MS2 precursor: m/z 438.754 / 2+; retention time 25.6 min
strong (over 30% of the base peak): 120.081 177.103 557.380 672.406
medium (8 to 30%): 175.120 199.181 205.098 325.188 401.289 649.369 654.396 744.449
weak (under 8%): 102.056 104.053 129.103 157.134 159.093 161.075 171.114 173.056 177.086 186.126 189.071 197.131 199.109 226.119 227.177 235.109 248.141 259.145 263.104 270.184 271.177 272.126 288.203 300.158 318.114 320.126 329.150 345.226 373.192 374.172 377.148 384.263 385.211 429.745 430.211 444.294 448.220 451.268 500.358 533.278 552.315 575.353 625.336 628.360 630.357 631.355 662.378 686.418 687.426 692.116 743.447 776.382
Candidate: GFDGVIIR (99%)
PTMs: none; Chemical formula: C40H65N11O11; Monoisotopic mass: 875.4865 Da; Intensity explained: 78%; From protein: Aldehyde:ferredoxin oxidoreductase (SAMN02745219_01158, A0A1M6EA87); Position in protein: 106-113; Peptide ends: one end was not made by the enzyme; Order not shown by the fragments: G1-F2
Ions assigned:
- y6, 672.406
- a2, 177.103
- y5, 557.380
- Imm-F, 120.081
- y3, 401.289
- b2, 205.098
- y1, 175.120
- internal II-CO, 199.181
- y6-H2O, 654.396
- y4, 500.358
- y2, 288.203
- b3, 320.126
- y2-NH3, 271.177
- internal DGV, 272.126
- internal FD, 263.104
- internal II, 227.177
- internal DGVI, 385.211
- y3-NH3, 384.263
- b4, 377.148
- parent-H2O^2, 429.745
- internal DG, 173.056
- internal GVI, 270.184
- internal FD-CO, 235.109

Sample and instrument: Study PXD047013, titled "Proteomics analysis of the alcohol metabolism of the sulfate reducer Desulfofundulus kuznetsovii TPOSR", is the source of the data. Sample from Desulfofundulus sp. TPOSR. Sample details: strain: TPOSR (DSM 110707); genome: GCF_011393055.1; material: cells; treatment: methanol (20 mM) as electron donor; time: mid-exponential phase. Proteins were subjected to digestion with trypsin. Note that the data were acquired on Orbitrap Exploris 480 with HCD fragmentation.